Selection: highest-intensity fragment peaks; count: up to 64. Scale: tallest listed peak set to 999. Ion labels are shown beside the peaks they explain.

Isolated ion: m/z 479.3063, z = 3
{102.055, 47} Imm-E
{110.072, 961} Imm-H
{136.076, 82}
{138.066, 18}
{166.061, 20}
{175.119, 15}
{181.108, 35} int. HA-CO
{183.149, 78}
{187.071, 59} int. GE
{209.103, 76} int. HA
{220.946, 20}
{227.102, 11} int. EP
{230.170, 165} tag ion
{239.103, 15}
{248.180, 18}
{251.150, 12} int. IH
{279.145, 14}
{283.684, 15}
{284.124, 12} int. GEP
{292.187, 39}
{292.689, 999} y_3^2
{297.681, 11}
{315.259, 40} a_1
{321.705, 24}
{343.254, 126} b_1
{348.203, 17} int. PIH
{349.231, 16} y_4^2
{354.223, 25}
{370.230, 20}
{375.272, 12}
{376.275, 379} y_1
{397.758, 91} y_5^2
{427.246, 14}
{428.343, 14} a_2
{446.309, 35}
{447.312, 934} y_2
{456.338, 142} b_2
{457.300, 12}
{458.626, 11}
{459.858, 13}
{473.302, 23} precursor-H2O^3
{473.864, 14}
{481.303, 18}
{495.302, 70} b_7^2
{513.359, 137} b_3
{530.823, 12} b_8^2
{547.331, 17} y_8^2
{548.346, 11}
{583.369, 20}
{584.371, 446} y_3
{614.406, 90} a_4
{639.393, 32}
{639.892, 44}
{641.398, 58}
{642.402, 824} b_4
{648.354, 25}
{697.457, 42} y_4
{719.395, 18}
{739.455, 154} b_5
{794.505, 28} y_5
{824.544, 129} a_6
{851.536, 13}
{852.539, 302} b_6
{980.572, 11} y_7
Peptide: (+229.16)-LIGEPIHAK(+229.16) (prob. 99%)
PTMs: a TMT 6/10/11-plex tag on the N-terminus and a TMT 6/10/11-plex tag on K9 | Chemical formula: C61[13C]8H116N14[15N]2O16 | Matched intensity: 89% | From protein: HEAT repeat domain-containing protein (DQK91_12870, A0A6P1ZFV3) | Residues: 350-358 | Taxon: Oceanidesulfovibrio marinus | Order taken from the database: none

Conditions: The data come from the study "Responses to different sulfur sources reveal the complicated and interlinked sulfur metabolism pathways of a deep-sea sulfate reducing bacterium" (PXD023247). The specimen is from Oceanidesulfovibrio marinus. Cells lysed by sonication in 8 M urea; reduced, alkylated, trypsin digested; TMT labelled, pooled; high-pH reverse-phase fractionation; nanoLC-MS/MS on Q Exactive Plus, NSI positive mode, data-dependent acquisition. Sample conditions: run type: fraction series; strain: CS1; material: cells. The proteins had been digested by trypsin. Instrument and fragmentation method: Q Exactive Plus, HCD.